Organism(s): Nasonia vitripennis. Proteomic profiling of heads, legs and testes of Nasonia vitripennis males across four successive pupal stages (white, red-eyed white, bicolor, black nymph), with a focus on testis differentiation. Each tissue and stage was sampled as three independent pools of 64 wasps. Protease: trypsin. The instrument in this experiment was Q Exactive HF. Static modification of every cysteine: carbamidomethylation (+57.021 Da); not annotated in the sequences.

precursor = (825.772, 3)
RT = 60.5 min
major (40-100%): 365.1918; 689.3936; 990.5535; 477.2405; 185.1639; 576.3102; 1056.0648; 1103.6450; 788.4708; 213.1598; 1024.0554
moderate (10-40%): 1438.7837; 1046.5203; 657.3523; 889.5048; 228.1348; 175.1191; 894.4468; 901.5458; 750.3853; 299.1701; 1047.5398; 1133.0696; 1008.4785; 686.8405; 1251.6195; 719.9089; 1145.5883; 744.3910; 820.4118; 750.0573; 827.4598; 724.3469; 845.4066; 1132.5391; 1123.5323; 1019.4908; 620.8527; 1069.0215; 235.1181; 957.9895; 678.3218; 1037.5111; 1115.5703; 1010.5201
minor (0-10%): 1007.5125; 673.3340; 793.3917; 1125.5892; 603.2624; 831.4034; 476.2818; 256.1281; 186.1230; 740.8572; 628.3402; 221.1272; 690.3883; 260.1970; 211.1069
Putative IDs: {"VQHPVM(+15.99)DITPTHLTSNVISTLR": "99%"}
Molecular formula: C107H179N31O34S
Monoisotopic mass: 2474.2951 Da
Backbone bonds with an ion: 11 of 21
Source protein: GMP synthase (glutamine-hydrolyzing) (A0A7M7QSJ6)
Residues: 609-630
Taxon: Nasonia vitripennis
Measured neutral mass: 2474.294 Da
Stretches of unproven order: V1-Q2, P4-V5, M6-T9, P10-T11, S15-N16, V17-I18, S19-L21
Fragment assignments: 175.12 y1, 186.12 y3-H2O++, 211.11 b2-NH3, 228.13 b2, 365.19 b3, 476.28 y4, 620.85 y11++, 678.32 b12-NH3++, 686.84 b12++, 719.91 y13++, 889.50 y8, 894.45 b16++, 957.99 y17++, 990.55 y9, 1019.49 b9-H2O, 1037.51 b9, 1047.54 y19-NH3++, 1056.06 y19++, 1103.65 y10, 1115.57 y20-H2O++, 1438.78 y13